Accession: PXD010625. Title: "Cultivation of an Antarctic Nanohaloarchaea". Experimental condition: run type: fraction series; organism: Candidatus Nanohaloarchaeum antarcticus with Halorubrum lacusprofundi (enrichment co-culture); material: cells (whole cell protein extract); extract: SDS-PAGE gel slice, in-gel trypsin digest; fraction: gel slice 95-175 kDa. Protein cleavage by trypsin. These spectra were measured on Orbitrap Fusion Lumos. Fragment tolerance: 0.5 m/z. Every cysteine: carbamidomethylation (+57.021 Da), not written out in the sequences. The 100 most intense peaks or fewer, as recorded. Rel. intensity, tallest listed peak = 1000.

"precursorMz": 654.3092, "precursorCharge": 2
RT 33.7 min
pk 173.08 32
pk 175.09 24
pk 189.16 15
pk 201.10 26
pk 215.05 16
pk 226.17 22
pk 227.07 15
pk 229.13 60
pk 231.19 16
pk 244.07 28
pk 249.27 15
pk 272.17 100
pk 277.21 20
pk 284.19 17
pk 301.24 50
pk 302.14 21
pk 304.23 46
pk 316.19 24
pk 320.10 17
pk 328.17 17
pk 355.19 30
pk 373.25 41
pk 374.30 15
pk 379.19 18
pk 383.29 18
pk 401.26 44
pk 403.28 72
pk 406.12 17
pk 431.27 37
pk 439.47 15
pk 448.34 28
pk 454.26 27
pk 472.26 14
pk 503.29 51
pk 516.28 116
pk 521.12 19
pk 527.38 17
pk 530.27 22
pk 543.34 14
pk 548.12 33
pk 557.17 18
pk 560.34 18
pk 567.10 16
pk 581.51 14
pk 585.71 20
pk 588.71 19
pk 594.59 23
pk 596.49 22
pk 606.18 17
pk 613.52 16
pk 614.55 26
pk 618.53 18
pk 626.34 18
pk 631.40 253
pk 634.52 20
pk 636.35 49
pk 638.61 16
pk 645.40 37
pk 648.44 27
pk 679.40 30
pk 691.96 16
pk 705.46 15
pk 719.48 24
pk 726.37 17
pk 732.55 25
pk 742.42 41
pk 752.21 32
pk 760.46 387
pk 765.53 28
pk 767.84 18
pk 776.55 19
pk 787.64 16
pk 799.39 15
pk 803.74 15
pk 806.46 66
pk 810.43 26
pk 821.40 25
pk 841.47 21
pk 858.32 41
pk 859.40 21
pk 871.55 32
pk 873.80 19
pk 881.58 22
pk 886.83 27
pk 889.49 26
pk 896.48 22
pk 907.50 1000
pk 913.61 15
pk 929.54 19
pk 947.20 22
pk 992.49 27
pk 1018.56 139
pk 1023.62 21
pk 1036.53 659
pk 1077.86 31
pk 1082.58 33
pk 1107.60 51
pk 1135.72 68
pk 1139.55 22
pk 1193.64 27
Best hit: GDVEFEDLVER
Est. probability: 99%
Calculated monoisotopic mass: 1306.6041 Da | Mass error: -0.2 ppm | Bonds covered: 9 of 10 | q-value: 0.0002 | Order not shown by the fragments: G1-D2
Fragment matches: 907.50 [y7] | 1036.53 [y8] | 760.46 [y6] | 631.40 [y5] | 1018.56 [y8-H2O] | 516.28 [y4] | 272.17 [b3] | 403.28 [y3] | 1135.72 [y9] | 304.23 [y2] | 401.26 [b4] | 373.25 [a4] | 742.42 [y6-H2O] | 645.40 [p-H2O++] | 173.08 [b2] | 454.26 [y7++] | 889.49 [y7-H2O] | 316.19 [y5++] | 175.09 [y1] | 530.27 [b5-H2O]